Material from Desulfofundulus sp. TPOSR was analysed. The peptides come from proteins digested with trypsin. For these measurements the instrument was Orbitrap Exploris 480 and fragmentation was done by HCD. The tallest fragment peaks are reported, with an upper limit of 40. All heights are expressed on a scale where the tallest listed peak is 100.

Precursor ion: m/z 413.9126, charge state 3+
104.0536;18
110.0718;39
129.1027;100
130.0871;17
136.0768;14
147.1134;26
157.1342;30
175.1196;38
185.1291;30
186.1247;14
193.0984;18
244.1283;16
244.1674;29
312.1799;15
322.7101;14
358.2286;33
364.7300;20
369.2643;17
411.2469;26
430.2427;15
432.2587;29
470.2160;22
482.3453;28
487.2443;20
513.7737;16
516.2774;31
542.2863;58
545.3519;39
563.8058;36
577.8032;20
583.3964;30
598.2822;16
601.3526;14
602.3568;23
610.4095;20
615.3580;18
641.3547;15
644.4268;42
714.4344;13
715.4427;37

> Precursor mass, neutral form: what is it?
Evaluating 3 × (m/z − 1.00728) gives 1238.716 Da.

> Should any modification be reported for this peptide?
No, none.

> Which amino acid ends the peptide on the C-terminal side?
K (lysine).

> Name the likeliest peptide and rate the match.
#1 RIVLAGNPNTGK - confident, 99%

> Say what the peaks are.
129.1027 is y1-H2O; 516.2774 is y5; 482.3453 is b4; 411.2469 is b8²⁺; 147.1134 is y1; 610.4095 is b6; 130.0871 is y1-NH3; 369.2643 is b3; 186.1247 is y2-H2O

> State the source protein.
Ferrous iron transport protein B (feoB, A0A6N7IM91, Desulfofundulus thermobenzoicus), residues 19 to 30 (shared; other genes: 1).

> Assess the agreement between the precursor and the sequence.
m/z (calc) = 413.9104; error = +5.2 ppm.

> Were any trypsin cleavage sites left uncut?
Uncut after R1; total 1.